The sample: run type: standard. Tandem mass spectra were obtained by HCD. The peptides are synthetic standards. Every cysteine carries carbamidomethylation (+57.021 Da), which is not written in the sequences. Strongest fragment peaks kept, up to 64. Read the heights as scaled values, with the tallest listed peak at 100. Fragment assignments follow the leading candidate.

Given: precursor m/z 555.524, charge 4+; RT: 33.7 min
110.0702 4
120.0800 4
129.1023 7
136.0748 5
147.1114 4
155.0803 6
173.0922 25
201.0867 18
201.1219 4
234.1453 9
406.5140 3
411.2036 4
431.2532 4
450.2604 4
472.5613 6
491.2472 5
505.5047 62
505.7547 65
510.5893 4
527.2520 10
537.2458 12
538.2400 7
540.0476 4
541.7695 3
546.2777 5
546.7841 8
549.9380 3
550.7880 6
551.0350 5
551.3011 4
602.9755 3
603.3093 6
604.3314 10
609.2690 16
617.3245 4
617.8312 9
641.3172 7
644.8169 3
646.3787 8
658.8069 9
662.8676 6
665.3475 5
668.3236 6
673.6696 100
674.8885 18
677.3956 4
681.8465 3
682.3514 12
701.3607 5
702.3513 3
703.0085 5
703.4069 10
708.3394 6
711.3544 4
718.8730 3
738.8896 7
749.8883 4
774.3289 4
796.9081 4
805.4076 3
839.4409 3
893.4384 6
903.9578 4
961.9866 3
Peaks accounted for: 110.0702 (immonium H), 120.0800 (immonium F), 129.1023 (y1-H2O), 136.0748 (immonium Y), 147.1114 (y1), 173.0922 (a2), 201.0867 (b2), 234.1453 (y2), 491.2472 (y5), 505.5047 (y18++++), 505.7547 (y18++++ isotope), 602.9755 (y16+++), 603.3093 (y16+++ isotope), 604.3314 (y6), 641.3172 (y17+++), 673.6696 (y18+++), 703.4069 (y7), 738.8896 (y13++), 839.4409 (y15++), 903.9578 (y16++)
Possible peptides:
- AEPDESNARYFHVVIAGESK	0.99
Mods: none
Formula: C97H147N27O33
Monoisotopic mass: 2218.0655 Da
Observed mass: 2218.067 Da
Order not shown by the fragments: A1-E2, S6-N7, A8-V13, A16-E18